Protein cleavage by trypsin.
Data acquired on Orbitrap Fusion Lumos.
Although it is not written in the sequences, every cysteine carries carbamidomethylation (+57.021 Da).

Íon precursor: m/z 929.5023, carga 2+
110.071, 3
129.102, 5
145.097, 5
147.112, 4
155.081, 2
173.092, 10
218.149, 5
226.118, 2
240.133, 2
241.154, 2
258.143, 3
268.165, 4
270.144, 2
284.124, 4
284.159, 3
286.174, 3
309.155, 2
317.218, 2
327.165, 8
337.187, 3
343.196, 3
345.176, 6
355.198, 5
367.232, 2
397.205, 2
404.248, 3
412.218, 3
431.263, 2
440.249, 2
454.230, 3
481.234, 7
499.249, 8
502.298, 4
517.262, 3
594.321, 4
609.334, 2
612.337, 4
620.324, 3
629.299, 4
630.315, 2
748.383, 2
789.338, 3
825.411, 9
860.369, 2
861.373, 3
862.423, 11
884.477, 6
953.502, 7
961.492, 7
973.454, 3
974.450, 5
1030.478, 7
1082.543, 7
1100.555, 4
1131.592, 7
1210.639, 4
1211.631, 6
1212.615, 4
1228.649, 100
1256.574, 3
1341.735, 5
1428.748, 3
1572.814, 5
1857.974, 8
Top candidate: TALGSSLPGLVNQTDKEK (confidence 0.99)
PTMs: none; Molecular formula: C79H136N22O29; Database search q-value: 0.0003; Neutral mass: 1856.990 Da; Stretches of unproven order: T1-A2, G9-L10, T14-D15, K16-E17
Fragment matches: 129.102 = y1-H2O, 145.097 = a2, 147.112 = y1, 155.081 = b2-H2O, 173.092 = b2, 258.143 = y2-H2O, 268.165 = b3-H2O, 286.174 = b3, 327.165 = internal TDK-H2O, 343.196 = b4, 345.176 = internal TDK, 355.198 = internal SLPG, 367.232 = internal PGLV, 404.248 = y3, 412.218 = b5-H2O, 499.249 = b6-H2O, 517.262 = b6, 609.334 = internal PGLVNQ, 612.337 = b7-H2O, 620.324 = y5, 748.383 = y6, 862.423 = y7, 961.492 = y8, 1131.592 = y10, 1210.639 = y11-H2O, 1211.631 = y11-NH3, 1228.649 = y11, 1341.735 = y12, 1428.748 = y13, 1572.814 = y15, 1857.974 = parent